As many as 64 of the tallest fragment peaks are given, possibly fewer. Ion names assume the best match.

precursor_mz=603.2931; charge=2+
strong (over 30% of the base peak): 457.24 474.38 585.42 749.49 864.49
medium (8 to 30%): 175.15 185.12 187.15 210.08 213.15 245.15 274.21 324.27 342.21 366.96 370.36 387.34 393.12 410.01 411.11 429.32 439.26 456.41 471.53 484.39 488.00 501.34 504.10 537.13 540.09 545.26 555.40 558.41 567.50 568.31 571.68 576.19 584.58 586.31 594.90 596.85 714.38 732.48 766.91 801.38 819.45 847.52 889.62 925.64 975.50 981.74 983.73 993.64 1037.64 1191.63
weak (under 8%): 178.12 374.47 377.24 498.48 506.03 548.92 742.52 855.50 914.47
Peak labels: 175.15 [y1 +R]; 274.21 [y2 +V]; 387.34 [y3 +L]; 474.38 [y4 +S]; 749.49 [y6 +FQ]; 864.49 [y7 +D]; 993.64 [y8 +E]; 213.15 [b2 +[-17.0265]-QT]; 342.21 [b3 +E]; 457.24 [b4 +D]; 819.45 [b7 +FQS]; 585.42 [y5-NH3]; 847.52 [y7-NH3]; 975.50 [y8-H2O]; 324.27 [b3-H2O]; 439.26 [b4-H2O]; 714.38 [b6-H2O]; 801.38 [b7-H2O]; 914.47 [b8-H2O]; 185.12 [a2]; 429.32 [a4]; 732.48 [y6-NH3 or b6]
Call: [-17.0265]-QTEDFQSLVR
Certainty: very strong, 99%
Modified residues: cyclisation to pyroglutamate on the N-terminus
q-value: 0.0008
Residues whose order the peaks leave open: Q1-T2, F5-Q6

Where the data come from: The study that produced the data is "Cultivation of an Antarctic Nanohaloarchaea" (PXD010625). Experimental condition: run type: fraction series; organism: Candidatus Nanohaloarchaeum antarcticus with Halorubrum lacusprofundi (enrichment co-culture); material: cells (whole cell protein extract); extract: SDS-PAGE gel slice, in-gel trypsin digest; fraction: gel slice 175-315 kDa. Digest: trypsin. Instrument for these spectra: Orbitrap Fusion Lumos. Fragments were measured at unit resolution, so match them within 0.5 m/z.